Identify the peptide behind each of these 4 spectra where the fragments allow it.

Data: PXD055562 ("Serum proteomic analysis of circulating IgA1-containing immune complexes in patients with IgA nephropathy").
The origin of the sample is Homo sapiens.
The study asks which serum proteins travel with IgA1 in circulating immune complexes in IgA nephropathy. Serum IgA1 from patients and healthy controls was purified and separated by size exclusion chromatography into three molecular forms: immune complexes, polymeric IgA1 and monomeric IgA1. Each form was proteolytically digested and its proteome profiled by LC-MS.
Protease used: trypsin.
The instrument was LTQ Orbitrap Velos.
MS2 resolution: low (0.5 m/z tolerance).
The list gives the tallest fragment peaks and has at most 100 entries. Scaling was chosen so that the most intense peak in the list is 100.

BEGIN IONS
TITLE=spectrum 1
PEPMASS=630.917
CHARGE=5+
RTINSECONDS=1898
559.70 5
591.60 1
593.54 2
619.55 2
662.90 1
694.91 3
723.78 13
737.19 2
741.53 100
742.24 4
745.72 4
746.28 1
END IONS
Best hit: GMADQDGLKPTIDKPSEDSPPLEMLGPRR (60%)
Identified fragments: none

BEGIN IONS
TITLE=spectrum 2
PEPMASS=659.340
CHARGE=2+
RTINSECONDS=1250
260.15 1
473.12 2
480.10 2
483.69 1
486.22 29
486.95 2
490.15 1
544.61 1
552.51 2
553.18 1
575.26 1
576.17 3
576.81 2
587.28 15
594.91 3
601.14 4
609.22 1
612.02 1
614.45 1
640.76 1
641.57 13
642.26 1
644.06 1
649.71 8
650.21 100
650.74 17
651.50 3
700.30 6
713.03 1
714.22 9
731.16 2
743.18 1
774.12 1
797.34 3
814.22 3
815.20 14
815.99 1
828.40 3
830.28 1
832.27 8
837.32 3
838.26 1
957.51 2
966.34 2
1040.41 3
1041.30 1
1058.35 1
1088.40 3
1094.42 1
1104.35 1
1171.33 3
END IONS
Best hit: M(ox)EGGGGIPLETLK (85%); or M(ox)EGGGGILPETLK (10%)
These differ by one swap of neighbours.
Monoisotopic mass: 1316.6646 Da | Explained intensity: 41% | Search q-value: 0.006
Identified fragments for the leading candidate: {"prec-H2O++": 650.21, "y6+": 700.30, "b7-NH3+": 601.14, "b9+": 828.40, "b11-H2O+": 1040.41, "b12+": 1171.33, "b10+": 957.51, "b11-H2O+ iso1": 1041.30}

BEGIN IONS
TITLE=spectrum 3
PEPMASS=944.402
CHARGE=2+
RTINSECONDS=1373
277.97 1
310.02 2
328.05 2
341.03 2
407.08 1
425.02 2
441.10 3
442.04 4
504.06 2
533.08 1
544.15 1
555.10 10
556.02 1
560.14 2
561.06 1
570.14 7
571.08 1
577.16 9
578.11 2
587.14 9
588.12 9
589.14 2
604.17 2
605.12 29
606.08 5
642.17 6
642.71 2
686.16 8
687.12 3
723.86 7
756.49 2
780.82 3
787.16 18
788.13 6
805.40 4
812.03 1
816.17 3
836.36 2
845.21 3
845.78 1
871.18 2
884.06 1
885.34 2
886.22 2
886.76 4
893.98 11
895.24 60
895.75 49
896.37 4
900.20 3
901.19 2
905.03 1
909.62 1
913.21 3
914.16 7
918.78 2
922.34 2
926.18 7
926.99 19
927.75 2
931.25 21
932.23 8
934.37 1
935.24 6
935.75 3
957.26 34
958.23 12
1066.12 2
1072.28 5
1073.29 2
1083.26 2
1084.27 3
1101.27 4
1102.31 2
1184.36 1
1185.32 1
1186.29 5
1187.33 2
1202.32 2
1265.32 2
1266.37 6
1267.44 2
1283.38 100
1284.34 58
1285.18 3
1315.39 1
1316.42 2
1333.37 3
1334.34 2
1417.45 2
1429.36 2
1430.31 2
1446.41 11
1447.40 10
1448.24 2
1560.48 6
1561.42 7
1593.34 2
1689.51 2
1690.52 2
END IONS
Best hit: TPENYPNDGLTMNYCR (99%)
Monoisotopic mass: 1886.7927 Da | Explained intensity: 65% | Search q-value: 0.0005
Identified fragments: {"y11+": 1283.38, "y11+ iso1": 1284.34, "y8+": 957.26, "b5+": 605.12, "b8+": 931.25, "y6+": 787.16, "y8+ iso1": 958.23, "y15++": 893.98, "y12+": 1446.41, "y4+": 555.10, "a5+": 577.16, "b5-NH3+": 588.12, "b5-H2O+": 587.14, "y5+": 686.16, "b8+ iso1": 932.23, "y12++": 723.86, "b8-NH3+": 914.16, "y13+ iso1": 1561.42, "y11-NH3+": 1266.37, "y13+": 1560.48, "y11++": 642.17, "prec-H2O++": 935.24, "b5+ iso1": 606.08, "y10+": 1186.29, "y9+": 1072.28, "b4+": 442.04, "b10+": 1101.27, "b7+": 816.17, "y3+": 441.10, "y7+": 900.20, "b8-H2O+": 913.21, "b10-NH3+": 1084.27, "y13++": 780.82, "b12+": 1333.37, "y14++": 845.21, "y5+ iso1": 687.12, "b10+ iso1": 1102.31, "y11-NH3+ iso1": 1267.44, "b12-NH3+": 1316.42, "y14+": 1689.51, "b5-NH3+ iso1": 589.14, "y9+ iso1": 1073.29, "y10+ iso1": 1187.33, "y7+ iso1": 901.19, "b12+ iso1": 1334.34, "y14+ iso1": 1690.52, "y4+ iso1": 556.02, "y2+": 277.97}

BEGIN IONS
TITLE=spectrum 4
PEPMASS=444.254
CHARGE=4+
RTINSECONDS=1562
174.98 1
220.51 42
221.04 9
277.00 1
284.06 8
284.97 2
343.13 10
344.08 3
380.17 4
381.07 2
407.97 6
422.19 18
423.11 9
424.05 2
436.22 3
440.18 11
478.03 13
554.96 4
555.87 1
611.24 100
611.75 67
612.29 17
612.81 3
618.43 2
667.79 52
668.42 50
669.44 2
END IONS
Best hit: GVALHRPDVYLLPPAR (85%)
Monoisotopic mass: 1773.0050 Da | Explained intensity: 58%
Identified fragments: {"b11++": 611.24, "b12++": 667.79, "y4++": 220.51, "y4-H2O+": 422.19, "b5+ or b13+++": 478.03, "y4+": 440.18, "y3+": 343.13, "b11+++": 407.97, "b10++": 554.96}